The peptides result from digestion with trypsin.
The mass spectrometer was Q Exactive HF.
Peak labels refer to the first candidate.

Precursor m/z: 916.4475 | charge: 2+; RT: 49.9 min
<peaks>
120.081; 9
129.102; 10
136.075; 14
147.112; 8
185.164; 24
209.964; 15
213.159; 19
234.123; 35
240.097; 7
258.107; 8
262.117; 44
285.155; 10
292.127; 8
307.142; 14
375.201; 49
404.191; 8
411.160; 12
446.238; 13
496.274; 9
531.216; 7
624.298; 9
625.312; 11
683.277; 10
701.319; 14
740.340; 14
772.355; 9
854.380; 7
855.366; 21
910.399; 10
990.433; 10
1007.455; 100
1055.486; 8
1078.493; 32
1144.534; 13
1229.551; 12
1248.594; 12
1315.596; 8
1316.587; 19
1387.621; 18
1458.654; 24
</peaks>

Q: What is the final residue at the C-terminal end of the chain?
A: Lysine, written K.

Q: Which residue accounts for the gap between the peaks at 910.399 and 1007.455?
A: The spacing comes out at 97.056. That corresponds to proline (P), residue mass 97.053.

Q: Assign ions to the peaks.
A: {"147.112": "y1+ +K", "307.142": "y2+ +C(cam)", "683.277": "y5+ +NFD", "910.399": "y8+ +GGL", "1007.455": "y9+ +P", "1078.493": "y10+ +A", "1248.594": "y12+ +GL", "213.159": "b2+ +VI", "129.102": "y1-H2O+", "990.433": "y9-NH3+", "624.298": "b6-NH3+", "185.164": "a2+", "285.155": "internal NGL", "375.201": "internal LNF", "120.081": "F immonium"}

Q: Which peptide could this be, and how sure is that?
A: VIEQNGLAPGGLNFDC(cam)K (90%)